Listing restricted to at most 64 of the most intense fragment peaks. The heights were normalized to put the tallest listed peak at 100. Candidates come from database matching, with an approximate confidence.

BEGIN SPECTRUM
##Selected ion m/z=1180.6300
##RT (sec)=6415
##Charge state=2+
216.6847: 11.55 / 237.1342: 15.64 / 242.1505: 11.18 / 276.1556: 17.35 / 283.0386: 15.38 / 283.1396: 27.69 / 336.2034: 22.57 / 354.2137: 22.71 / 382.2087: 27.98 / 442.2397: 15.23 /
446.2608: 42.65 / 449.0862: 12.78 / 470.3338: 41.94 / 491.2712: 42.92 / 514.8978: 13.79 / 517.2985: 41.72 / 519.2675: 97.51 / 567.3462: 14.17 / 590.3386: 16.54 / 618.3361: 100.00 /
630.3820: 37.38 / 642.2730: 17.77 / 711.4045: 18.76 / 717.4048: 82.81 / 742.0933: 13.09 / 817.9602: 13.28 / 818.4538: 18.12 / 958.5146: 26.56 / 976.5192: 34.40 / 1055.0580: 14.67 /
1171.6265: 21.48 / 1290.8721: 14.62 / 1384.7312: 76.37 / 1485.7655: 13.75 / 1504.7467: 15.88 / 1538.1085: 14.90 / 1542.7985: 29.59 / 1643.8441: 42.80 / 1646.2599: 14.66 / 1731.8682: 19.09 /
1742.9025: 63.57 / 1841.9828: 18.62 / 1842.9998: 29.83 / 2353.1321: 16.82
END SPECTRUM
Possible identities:
- PANVHVVTGTPEETANILAGLEK, high
Mods: none; Error: +3.0 ppm; Matched intensity: 77%; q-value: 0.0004; Source protein: phosphoenolpyruvate carboxykinase (GTP) (LOC115570473, A0A671VR66); Neutral mass: 2359.245 Da
Fragment annotation: y2 = 276.1556, y4 = 446.2608, y5 = 517.2985, y6 = 630.3820, y13 = 1384.7312, y15 = 1542.7985, y16 = 1643.8441, y17 = 1742.9025, y18 = 1841.9828, b3 = 283.1396, b4 = 382.2087, b5 = 519.2675, b6 = 618.3361, b7 = 717.4048, b8 = 818.4538, b10 = 976.5192, b10-H2O = 958.5146, a4 = 354.2137, a5 = 491.2712, a6 = 590.3386, prec-H2O^2 = 1171.6265, internal VH = 237.1342, internal LAG = 242.1505, internal VHV = 336.2034, internal PEETAN = 642.2730, y18 13C = 1842.9998

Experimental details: Species sampled: Sparus aurata. Sample conditions: material: liver; trial: hypoxia; time: 48 h. Digestion was done with trypsin. The instrument in this experiment was Q Exactive.